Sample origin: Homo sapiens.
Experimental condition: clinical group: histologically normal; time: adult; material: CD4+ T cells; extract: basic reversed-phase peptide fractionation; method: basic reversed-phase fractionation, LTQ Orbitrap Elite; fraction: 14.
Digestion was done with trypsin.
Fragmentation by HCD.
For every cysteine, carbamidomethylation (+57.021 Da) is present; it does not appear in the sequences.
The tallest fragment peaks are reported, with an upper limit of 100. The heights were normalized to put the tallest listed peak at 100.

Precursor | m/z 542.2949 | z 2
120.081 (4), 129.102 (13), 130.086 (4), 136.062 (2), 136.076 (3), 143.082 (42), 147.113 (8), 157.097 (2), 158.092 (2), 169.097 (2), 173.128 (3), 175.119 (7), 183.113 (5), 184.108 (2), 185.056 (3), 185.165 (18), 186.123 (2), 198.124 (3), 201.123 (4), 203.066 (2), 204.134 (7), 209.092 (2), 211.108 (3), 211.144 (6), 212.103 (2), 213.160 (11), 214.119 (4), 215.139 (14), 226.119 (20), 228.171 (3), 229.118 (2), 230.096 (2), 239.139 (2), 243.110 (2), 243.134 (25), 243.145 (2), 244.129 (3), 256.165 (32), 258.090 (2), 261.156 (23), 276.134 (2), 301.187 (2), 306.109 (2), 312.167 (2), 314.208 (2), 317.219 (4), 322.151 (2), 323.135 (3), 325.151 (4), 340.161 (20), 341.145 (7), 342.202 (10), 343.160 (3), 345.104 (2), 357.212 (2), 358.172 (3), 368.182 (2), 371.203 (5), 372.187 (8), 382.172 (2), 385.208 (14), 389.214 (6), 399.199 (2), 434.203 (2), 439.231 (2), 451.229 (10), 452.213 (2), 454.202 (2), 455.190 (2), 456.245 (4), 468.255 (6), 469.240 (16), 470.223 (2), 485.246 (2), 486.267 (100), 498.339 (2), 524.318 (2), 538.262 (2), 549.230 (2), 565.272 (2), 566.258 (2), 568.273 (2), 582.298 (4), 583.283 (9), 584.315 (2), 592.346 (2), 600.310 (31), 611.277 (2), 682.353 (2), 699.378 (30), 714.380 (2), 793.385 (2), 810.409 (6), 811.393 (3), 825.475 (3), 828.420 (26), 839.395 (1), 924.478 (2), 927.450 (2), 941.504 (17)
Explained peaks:
147.113 → y1
261.156 → y2
389.214 → y3
486.267 → y4
600.310 → y5
699.378 → y6
828.420 → y7
941.504 → y8
143.082 → b1
256.165 → b2
385.208 → b3
129.102 → y1-H2O
130.086 → y1-NH3
243.145 → y2-H2O
244.129 → y2-NH3
371.203 → y3-H2O
372.187 → y3-NH3
468.255 → y4-H2O
469.240 → y4-NH3
583.283 → y5-NH3
682.353 → y6-NH3
810.409 → y7-H2O
811.393 → y7-NH3
924.478 → y8-NH3
228.171 → a2
357.212 → a3
184.108 → internal NP-CO
186.123 → internal VN-CO
198.124 → internal PQ-CO
201.123 → internal EV-CO
211.108 → internal EV-H2O
212.103 → internal NP
214.119 → internal VN
215.139 → internal LE-CO
226.119 → internal PQ
229.118 → internal EV
243.110 → internal QN
243.134 → internal LE
325.151 → internal EVN-H2O
340.161 → internal NPQ
342.202 → internal LEV
343.160 → internal EVN
439.231 → internal VNPQ
454.202 → internal NPQN
456.245 → internal LEVN
Assignment: [Carbamyl]-VLEVNPQNK
Match confidence: 0.99
PTMs: carbamylation on the N-terminus; Monoisotopic mass: 1082.5720 Da; Share of listed intensity explained: 76%; Bond coverage: 8 of 8; Protein match: Peptidyl-prolyl cis-trans isomerase FKBP5 (FKBP5, Q13451)